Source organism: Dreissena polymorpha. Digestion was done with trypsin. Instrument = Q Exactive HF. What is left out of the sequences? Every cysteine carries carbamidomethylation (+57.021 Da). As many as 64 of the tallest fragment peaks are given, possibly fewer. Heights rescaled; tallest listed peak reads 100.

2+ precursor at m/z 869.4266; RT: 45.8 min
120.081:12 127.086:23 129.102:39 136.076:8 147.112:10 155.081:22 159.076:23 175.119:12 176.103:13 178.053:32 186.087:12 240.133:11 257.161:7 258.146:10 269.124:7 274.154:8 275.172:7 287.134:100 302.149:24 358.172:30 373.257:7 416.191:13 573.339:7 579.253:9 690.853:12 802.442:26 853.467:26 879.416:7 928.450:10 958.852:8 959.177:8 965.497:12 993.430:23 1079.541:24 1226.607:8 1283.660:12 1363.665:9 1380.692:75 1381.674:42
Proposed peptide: TGQAPGFNYTQANIQK
Certainty: 0.90
Mods: none; Chemical formula: C76H116N22O25; Theoretical neutral mass: 1736.8482 Da; Error: -5.5 ppm; Intensity explained: 72%; Bond coverage: 11 of 15; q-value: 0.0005; Source protein: Cytochrome c domain-containing protein (DPMN_149556, A0A9D4FHL8); Location: 46-61
Matched peaks: 287.13 [b3]; 1380.69 [y12]; 129.10 [y1-H2O]; 358.17 [b4]; 802.44 [y7]; 302.15 [internal PGF]; 1079.54 [y9]; 127.09 [internal PG-CO]; 159.08 [b2]; 155.08 [internal PG]; 416.19 [internal PGFN]; 1283.66 [y11]; 186.09 [internal GQ]; 120.08 [imm. F]; 690.85 [y12++]; 965.50 [y8]; 147.11 [y1]; 258.15 [y2-NH3]; 579.25 [internal PGFNY]; 1363.67 [y12-NH3]; 1226.61 [y10]; 136.08 [imm. Y]; 269.12 [b3-H2O]; 573.34 [y5]; 275.17 [y2]; 257.16 [y2-H2O]